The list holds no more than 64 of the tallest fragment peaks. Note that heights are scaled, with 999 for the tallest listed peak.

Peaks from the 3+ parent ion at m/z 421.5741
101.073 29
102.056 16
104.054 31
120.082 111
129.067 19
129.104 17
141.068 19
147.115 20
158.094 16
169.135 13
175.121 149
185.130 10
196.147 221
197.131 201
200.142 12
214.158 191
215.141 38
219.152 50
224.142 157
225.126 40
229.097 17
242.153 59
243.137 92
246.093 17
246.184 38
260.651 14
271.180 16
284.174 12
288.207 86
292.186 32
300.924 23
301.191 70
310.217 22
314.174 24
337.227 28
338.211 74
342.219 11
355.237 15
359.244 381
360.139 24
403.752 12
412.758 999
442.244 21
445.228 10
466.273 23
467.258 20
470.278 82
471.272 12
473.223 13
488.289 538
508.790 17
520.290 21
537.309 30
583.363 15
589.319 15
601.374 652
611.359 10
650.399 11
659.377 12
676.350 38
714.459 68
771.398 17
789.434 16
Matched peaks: y1 at 147.115, y2 at 246.184, y9^2+ at 508.790, y1-H2O at 129.104, b7-H2O at 771.398, a2 at 219.152, immonium E at 102.056, immonium F at 120.082
Best match: FVADVEKLDVK
Match probability: 80%
Measured neutral mass: 1261.700 Da

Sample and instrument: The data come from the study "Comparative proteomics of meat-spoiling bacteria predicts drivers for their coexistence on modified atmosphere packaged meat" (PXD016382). Conditions of this sample: material: bacterial cells; medium: meat simulation medium; time: exponential growth phase. Digested with trypsin. How were the spectra acquired? On Q Exactive HF-X, using HCD.